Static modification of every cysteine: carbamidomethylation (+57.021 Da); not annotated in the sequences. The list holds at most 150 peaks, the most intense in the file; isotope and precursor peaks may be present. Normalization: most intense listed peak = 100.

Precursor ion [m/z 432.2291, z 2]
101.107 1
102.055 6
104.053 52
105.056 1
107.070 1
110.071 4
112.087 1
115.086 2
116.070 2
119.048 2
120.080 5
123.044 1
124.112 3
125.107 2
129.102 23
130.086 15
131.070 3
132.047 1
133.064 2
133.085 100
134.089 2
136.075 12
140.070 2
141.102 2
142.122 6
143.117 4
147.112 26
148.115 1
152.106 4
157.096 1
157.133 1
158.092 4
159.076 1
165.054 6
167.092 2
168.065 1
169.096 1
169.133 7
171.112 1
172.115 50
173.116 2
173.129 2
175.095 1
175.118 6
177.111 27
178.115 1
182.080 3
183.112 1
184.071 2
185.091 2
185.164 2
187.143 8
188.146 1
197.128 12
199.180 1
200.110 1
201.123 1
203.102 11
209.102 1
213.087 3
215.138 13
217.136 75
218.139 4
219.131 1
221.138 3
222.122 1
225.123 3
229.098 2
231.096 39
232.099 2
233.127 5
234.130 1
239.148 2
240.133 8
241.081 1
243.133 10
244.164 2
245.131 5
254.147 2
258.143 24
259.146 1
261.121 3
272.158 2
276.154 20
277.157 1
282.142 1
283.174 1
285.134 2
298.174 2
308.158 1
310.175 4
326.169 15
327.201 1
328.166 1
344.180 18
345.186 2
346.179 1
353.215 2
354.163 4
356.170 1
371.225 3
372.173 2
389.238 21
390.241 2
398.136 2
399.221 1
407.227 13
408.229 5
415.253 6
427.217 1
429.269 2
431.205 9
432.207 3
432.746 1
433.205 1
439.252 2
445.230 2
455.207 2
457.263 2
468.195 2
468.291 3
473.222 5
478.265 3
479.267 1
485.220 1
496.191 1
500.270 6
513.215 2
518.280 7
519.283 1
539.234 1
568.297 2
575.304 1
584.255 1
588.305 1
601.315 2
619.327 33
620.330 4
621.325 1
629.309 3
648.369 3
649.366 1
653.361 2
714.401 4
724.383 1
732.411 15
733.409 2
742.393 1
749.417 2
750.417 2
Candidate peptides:
1. MLTELEK (confidence 99%)
PTMs: none | Elemental formula: C37H66N8O13S | Calculated mass: 862.4470 Da | Mass error: -3.9 ppm | Matched intensity: 43% | Source protein: Protein S100-A8 (S100A8, P05109) | Location: 1-7 | Protein's organism: Homo sapiens | Measured neutral mass: 862.444 Da
Annotated peaks: 101.107 is imm K; 102.055 is imm E; 104.053 is imm M; 105.056 is imm M M+1; 129.102 is y1-H2O; 130.086 is y1-NH3; 147.112 is y1; 148.115 is y1 M+1; 217.136 is a2; 218.139 is a2 M+1; 245.131 is b2; 258.143 is y2-H2O; 259.146 is y2-H2O M+1; 276.154 is y2; 277.157 is y2 M+1; 326.169 is internal-LTE-H2O; 328.166 is b3-H2O; 344.180 is internal-LTE; 345.186 is internal-LTE M+1; 346.179 is b3; 354.163 is internal-ELE-H2O; 371.225 is y3-H2O; 372.173 is internal-ELE; 389.238 is y3; 390.241 is y3 M+1; 457.263 is internal-LTEL; 473.222 is internal-TELE; 500.270 is y4-H2O; 518.280 is y4; 519.283 is y4 M+1; 588.305 is b5; 601.315 is y5-H2O; 619.327 is y5; 620.330 is y5 M+1; 714.401 is y6-H2O; 732.411 is y6; 733.409 is y6 M+1

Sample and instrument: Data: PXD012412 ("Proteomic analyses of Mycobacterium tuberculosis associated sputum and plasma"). Organisms in this study: Mycobacterium tuberculosis and Homo sapiens. Sample details: extract: FASP tryptic digest. Protease for the digest: trypsin. Which instrument and fragmentation? Q Exactive and HCD.